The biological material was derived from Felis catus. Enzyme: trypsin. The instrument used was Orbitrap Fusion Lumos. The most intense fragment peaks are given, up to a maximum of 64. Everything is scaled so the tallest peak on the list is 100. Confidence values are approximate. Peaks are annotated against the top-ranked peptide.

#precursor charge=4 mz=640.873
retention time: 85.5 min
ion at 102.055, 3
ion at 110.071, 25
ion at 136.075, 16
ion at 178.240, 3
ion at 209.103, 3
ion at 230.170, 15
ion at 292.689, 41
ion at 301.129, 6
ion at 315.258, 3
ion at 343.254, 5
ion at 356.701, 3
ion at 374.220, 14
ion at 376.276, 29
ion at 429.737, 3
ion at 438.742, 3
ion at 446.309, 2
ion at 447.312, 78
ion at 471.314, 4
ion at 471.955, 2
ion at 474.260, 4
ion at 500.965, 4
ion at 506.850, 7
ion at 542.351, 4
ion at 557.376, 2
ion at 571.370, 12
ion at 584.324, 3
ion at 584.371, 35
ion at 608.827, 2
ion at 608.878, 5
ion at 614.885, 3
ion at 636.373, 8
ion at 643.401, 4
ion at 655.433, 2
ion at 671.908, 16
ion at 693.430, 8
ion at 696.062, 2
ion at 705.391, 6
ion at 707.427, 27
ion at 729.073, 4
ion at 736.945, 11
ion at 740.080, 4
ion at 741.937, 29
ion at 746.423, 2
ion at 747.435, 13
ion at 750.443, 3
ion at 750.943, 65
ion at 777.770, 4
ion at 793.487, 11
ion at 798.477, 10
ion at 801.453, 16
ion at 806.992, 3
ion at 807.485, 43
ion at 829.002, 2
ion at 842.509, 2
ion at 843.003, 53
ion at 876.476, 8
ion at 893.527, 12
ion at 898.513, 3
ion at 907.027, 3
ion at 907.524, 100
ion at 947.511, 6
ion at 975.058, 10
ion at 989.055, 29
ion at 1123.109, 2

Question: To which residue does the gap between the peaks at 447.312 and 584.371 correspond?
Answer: It works out to 137.059, which fits histidine (H) (residue mass 137.059).

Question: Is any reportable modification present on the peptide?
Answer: Modified: yes (a TMT 6/10/11-plex tag on the N-terminus, a TMT 6/10/11-plex tag on K5 and a TMT 6/10/11-plex tag on K18).

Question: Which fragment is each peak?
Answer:
376.276: y1 +K[TMT6plex]
447.312: y2 +A
584.371: y3 +H
292.689: y3(2+)
747.435: y4 +Y
374.220: y4(2+)
876.476: y5 +E
438.742: y5(2+)
947.511: y6 +A
474.260: y6(2+)
740.080: y17(3+)
343.254: b1 +[TMT6plex]-L
471.314: b2 +Q
542.351: b3 +A
655.433: b4 +L
506.850: b5(2+) +K[TMT6plex]
571.370: b6(2+) +E
614.885: b7(2+) +S
643.401: b8(2+) +G
671.908: b9(2+) +G
707.427: b10(2+) +A
750.943: b11(2+) +S
807.485: b12(2+) +L
843.003: b13(2+) +A
907.524: b14(2+) +E
989.055: b15(2+) +Y
705.391: b16(3+) +H
729.073: b17(3+) +A
429.737: y5-H2O(2+)
741.937: b11-H2O(2+)
798.477: b12-H2O(2+)
898.513: b14-H2O(2+)
315.258: a1
636.373: precursor-H2O(4+)
209.103: internal-HA
301.129: internal-YH
102.055: imm(E)
110.071: imm(H)
136.075: imm(Y)
230.170: tag ion

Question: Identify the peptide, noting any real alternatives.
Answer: [TMT6plex]-LQALK[TMT6plex]ESGGASLAEYHAK[TMT6plex], secure

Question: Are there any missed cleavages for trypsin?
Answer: 1, C-terminal to K5.

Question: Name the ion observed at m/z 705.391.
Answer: m/z 705.391 is labelled b16(3+), which refers to the first 16 residues (LQALKESGGASLAEYH), charge 3+.

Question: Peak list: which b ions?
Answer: b1, b2, b3, b4, b5, b6, b7, b8, b9, b10, b11, b12, b13, b14, b15, b16 and b17.